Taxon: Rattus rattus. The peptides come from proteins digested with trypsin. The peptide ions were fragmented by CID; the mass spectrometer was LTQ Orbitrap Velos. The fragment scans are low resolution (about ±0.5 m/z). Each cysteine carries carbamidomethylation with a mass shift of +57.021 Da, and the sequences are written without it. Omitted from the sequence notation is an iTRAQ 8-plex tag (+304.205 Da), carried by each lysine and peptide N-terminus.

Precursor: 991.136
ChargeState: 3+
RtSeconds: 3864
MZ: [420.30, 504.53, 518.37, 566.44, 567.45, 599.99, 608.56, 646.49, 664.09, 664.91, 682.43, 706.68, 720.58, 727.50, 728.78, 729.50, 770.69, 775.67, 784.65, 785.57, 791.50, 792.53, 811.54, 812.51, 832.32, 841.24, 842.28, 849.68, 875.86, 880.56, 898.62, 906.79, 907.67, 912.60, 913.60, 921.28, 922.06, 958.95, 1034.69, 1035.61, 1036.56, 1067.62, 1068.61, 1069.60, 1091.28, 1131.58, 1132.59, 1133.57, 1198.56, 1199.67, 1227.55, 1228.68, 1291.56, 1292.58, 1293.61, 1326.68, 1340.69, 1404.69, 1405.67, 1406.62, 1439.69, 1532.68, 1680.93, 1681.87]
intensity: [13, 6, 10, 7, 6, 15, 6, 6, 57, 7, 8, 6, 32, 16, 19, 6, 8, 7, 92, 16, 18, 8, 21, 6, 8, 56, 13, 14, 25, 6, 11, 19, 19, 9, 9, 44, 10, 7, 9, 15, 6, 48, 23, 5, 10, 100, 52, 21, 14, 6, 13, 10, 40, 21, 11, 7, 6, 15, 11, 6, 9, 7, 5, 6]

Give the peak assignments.
420.30: b1; 518.37: b6++; 599.99: b7++; 646.49: y11++; 664.09: b8++; 682.43: b3; 720.58: b9++; 784.65: b10++; 791.50: y6; 792.53: y6 isotope; 811.54: b4; 812.51: b4 isotope; 841.24: b11++; 880.56: b5-H2O; 898.62: b5; 921.28: b12++; 1034.69: y9; 1035.61: b6; 1036.56: b6 isotope; 1091.28: b16++; 1131.58: y10; 1132.59: y10 isotope; 1198.56: b7; 1199.67: b7 isotope; 1291.56: y11; 1292.58: y11 isotope; 1326.68: b8; 1404.69: y12; 1405.67: y12 isotope; 1439.69: b9; 1532.68: y13; 1680.93: b11; 1681.87: b11 isotope

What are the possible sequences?
DYVESHYQLQLCPGADCPM[+15.9949]VIR
Probability: 0.99
Not ruled out: none in contention

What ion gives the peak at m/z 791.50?
The m/z 791.50 peak is y6, meaning the last 6 residues (CPMVIR), charge 1+.